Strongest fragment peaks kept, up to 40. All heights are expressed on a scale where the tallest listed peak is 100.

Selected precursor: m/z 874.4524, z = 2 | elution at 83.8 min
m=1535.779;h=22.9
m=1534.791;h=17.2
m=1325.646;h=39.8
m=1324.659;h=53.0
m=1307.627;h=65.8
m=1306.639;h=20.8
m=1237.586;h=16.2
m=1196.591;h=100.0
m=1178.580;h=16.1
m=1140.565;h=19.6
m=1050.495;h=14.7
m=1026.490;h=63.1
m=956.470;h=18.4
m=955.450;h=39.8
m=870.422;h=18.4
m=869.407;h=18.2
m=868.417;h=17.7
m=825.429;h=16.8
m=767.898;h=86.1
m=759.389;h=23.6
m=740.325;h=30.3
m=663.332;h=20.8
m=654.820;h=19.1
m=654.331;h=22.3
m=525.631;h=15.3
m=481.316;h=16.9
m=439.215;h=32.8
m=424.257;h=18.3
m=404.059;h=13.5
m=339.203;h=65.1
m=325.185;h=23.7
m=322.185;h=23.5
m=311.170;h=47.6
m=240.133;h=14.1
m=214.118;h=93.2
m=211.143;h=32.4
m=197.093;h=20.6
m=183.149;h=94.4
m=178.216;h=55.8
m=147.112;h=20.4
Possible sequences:
- VNPIQGLASKWDYEK (99%)
Monoisotopic mass: 1746.8941 Da | Bond coverage: 10 of 14 | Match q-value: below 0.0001 | Protein: Cytochrome c oxidase subunit 4 isoform 1, mitochondrial (COX4I1, P13073) | Residues: 150-164 | Organism: Homo sapiens | Neutral mass: 1746.890 Da
Peak identities: 1196.59 y10 | 183.15 PI-CO internal | 214.12 b2 | 767.90 y13^2 | 1307.63 y11-NH3 | 339.20 PIQ internal | 1026.49 y8 | 1324.66 y11 | 311.17 b3 | 955.45 y7 | 439.22 y3 | 211.14 PI internal | 740.33 y5 | 325.19 NPI internal | 759.39 y13-NH3^2 | 1306.64 y11-H2O | 197.09 b2-NH3 | 147.11 y1 | 424.26 b4 | 868.42 y6 | 1534.79 y13 | 1178.58 y10-H2O

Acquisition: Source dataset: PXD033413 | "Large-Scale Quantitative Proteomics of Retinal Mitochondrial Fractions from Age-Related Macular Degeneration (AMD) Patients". The biological material was derived from Homo sapiens. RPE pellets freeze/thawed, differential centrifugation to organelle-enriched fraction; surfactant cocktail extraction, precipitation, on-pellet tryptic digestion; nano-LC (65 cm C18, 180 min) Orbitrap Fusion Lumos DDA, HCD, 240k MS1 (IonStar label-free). Sample details: material: retinal pigment epithelium, organelle-enriched fraction; clinical group: no AMD (Minnesota Grading System stage 1). For digestion, trypsin was used. Spectra from Orbitrap Fusion Lumos.